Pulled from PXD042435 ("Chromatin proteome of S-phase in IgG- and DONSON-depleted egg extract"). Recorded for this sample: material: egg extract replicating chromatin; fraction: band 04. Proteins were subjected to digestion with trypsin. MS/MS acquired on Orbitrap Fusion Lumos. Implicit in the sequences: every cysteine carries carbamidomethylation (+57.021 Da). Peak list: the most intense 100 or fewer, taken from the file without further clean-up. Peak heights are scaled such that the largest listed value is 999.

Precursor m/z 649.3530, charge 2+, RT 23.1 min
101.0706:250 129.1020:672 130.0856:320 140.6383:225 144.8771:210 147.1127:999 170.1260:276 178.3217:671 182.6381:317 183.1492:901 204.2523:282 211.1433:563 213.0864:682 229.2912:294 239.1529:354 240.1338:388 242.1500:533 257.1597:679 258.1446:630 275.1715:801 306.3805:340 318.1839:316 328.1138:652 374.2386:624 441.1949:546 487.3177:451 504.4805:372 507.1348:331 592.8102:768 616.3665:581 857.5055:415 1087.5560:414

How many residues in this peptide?
Peptide length = 11 residues.

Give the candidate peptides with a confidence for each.
LPDDLQELVQK [high]

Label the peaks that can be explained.
immonium Q	101.0706
y_1-18	129.1020
y_1-17	130.0856
y_1	147.1127
a_2	183.1492
b_2	211.1433
internal-PD	213.0864
internal-LQ	242.1500
y_2-18	257.1597
y_2-17	258.1446
y_2	275.1715
internal-PDD	328.1138
y_3	374.2386
b_4	441.1949
y_4	487.3177
y_10^2	592.8102
y_5	616.3665
y_7	857.5055
y_9	1087.5560

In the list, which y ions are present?
y1, y2, y3, y4, y5, y7, y9 and y10.